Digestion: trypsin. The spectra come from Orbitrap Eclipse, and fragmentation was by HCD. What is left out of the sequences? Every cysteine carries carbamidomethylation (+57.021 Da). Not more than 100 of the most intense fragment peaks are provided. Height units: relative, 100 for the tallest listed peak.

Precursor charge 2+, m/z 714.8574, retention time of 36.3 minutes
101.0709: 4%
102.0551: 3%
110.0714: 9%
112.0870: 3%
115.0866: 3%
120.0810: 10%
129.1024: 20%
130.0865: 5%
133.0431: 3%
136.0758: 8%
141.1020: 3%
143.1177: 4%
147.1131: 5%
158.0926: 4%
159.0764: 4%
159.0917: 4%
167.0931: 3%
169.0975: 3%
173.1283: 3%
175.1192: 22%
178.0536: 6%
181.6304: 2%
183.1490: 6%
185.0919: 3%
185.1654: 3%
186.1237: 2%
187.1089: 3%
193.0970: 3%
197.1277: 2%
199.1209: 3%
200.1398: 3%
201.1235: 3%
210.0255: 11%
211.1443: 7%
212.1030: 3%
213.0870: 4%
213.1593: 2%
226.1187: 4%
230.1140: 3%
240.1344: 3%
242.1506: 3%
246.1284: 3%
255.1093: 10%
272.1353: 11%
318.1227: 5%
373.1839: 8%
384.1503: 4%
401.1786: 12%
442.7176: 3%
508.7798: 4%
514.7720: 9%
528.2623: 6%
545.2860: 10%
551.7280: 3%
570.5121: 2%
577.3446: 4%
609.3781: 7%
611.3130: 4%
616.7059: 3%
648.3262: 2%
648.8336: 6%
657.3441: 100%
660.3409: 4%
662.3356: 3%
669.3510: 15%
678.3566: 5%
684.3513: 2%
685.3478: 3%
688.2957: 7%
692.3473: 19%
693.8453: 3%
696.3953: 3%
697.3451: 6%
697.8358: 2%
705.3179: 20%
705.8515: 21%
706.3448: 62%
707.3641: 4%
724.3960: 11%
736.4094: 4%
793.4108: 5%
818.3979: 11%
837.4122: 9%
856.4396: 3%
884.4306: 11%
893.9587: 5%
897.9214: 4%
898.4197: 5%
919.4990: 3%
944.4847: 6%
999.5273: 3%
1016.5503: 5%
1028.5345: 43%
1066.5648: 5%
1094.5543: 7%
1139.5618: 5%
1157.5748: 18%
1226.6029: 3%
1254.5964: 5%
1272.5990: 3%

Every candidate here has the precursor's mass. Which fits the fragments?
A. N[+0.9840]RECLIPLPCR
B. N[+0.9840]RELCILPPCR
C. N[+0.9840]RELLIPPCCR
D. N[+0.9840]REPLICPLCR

N[+0.9840]REPLICPLCR, labeled D.

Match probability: 0.99
Annotation: 102.0551 [imm(E)] | 112.0870 [imm(R-17)] | 133.0431 [imm(C(cam))] | 158.0926 [y1-17] | 175.1192 [y1] | 183.1490 [internal PL-28] | 211.1443 [internal PL] | 255.1093 [b2-17] | 272.1353 [b2] | 318.1227 [y2-17] | 373.1839 [a3] | 384.1503 [b3-17] | 401.1786 [b3] | 442.7176 [b7^2] | 514.7720 [y8^2] | 528.2623 [y4-17] | 545.2860 [y4] | 611.3130 [b5] | 648.8336 [y10-17^2] | 657.3441 [y10^2] | 688.2957 [y5-17] | 705.3179 [y5] | 705.8515 [precursor-18^2] | 706.3448 [precursor-17^2] | 707.3641 [b6-17] | 724.3960 [b6] | 818.3979 [y6] | 856.4396 [a7] | 884.4306 [b7] | 1028.5345 [y8] | 1066.5648 [a9] | 1094.5543 [b9] | 1139.5618 [y9-18] | 1157.5748 [y9] | 1226.6029 [a10] | 1254.5964 [b10]